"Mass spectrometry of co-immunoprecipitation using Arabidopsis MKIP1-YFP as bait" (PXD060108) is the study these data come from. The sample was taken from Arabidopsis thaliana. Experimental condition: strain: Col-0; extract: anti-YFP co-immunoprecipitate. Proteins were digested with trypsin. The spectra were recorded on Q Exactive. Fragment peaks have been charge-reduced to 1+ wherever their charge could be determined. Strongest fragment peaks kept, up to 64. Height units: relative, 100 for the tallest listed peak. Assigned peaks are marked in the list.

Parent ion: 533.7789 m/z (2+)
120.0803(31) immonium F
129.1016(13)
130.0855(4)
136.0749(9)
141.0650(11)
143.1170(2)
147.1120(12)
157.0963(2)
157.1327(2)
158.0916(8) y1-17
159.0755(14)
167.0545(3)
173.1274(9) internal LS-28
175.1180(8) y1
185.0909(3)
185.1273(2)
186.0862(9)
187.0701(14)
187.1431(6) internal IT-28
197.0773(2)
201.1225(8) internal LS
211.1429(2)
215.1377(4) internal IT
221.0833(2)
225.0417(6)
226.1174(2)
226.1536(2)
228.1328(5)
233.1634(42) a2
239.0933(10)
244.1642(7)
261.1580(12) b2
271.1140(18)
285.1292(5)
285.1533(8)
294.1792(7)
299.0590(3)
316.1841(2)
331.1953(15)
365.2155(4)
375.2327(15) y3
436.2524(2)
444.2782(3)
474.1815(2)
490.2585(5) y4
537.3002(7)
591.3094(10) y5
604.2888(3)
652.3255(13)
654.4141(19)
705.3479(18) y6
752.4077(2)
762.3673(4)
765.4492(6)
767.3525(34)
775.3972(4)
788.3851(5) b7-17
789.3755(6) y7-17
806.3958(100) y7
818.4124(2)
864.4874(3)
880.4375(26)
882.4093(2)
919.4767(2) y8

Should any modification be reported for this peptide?
Modifications to report: none.

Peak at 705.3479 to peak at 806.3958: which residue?
They sit 101.0479 apart, and that matches threonine (T) (residue mass 101.0477).

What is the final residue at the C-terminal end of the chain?
Residue: arginine (R).

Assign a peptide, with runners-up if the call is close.
FITNTDLSR
Probability correct: 99%

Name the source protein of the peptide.
UPF0725 protein At1g23960 (At1g23960, Q8RXM6), residues 210 to 218.

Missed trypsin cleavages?
Zero missed sites.

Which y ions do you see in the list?
y1, y3, y4, y5, y6, y7 and y8.